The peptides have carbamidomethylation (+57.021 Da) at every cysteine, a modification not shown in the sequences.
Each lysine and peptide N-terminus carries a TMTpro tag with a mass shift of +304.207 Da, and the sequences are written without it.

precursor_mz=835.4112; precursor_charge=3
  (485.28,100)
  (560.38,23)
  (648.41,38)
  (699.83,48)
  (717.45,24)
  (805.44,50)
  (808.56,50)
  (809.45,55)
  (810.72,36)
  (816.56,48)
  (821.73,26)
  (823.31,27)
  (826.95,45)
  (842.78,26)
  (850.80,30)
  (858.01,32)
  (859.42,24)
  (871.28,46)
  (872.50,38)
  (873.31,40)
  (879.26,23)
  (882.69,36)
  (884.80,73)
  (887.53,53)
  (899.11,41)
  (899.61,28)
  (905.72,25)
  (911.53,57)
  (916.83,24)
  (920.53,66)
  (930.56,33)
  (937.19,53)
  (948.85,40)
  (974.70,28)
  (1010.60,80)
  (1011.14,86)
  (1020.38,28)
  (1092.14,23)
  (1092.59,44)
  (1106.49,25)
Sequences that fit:
#1 AAQAAVASYNM(+15.99)GSNSLYYFR, 90%
Mass error: -0.4 ppm
Bond coverage: 8 of 19
Interpreted peaks: 485.28 -> y3, 1010.60 -> b17²⁺, 809.45 -> y13²⁺, 887.53 -> b7, 816.56 -> b6, 699.83 -> b11²⁺, 648.41 -> y4, 974.70 -> b8, 1106.49 -> y9, 717.45 -> b5, 1092.14 -> b18²⁺

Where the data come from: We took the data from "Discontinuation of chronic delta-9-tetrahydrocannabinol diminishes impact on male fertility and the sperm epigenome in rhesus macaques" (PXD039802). The sample was sourced from Macaca mulatta. Recorded for this sample: run type: fraction series; material: seminal fluid; mixed conditions: pre-THC, moderate THC, heavy THC and post-discontinuation samples plus pooled reference. Peptides were generated by digestion with trypsin. The measurements were made on Orbitrap Fusion. Fragments were measured at unit resolution, so match them within 0.5 m/z.